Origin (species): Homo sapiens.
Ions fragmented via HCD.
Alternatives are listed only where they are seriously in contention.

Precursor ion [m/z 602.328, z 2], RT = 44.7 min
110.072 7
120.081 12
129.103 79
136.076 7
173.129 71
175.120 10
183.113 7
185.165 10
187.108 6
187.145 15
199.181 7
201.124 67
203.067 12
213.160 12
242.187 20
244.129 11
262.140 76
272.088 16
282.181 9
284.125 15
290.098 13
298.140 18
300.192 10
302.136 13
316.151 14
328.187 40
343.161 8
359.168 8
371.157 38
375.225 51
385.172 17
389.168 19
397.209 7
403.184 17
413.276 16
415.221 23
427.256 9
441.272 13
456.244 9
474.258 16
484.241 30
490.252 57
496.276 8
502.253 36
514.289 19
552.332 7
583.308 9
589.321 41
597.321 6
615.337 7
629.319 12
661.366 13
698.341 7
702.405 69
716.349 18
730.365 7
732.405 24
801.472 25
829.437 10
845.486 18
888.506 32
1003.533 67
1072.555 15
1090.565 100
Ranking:
* ISDSVLVDIKD (prob. 99%)
PTMs: none
Elemental formula: C52H90N12O20
Theoretical neutral mass: 1202.6394 Da
Backbone bonds with an ion: 9 of 10
Protein match: T-complex protein 1 subunit epsilon (CCT5, P48643)
Organism: Homo sapiens
Neutral mass: 1202.641 Da
Assignments:
- a2, 173.129
- b2-H2O, 183.113
- VL-CO internal, 185.165
- SV internal, 187.108
- b2, 201.124
- SD internal, 203.067
- VL internal, 213.160
- IK internal, 242.187
- y2-H2O, 244.129
- y2, 262.140
- SDS-H2O internal, 272.088
- SVL-H2O internal, 282.181
- DSV-H2O internal, 284.125
- SDS internal, 290.098
- b3-H2O, 298.140
- SVL internal, 300.192
- DSV internal, 302.136
- b3, 316.151
- LVD internal, 328.187
- y3, 375.225
- b4-H2O, 385.172
- SDSV internal, 389.168
- b4, 403.184
- DSVL internal, 415.221
- VLVD internal, 427.256
- LVDI internal, 441.272
- a5, 474.258
- b5-H2O, 484.241
- y4, 490.252
- b5, 502.253
- y5, 589.321
- b6-H2O, 597.321
- b6, 615.337
- y6, 702.405
- y7, 801.472
- b8, 829.437
- y8, 888.506
- y9, 1003.533
- y10-H2O, 1072.555
- y10, 1090.565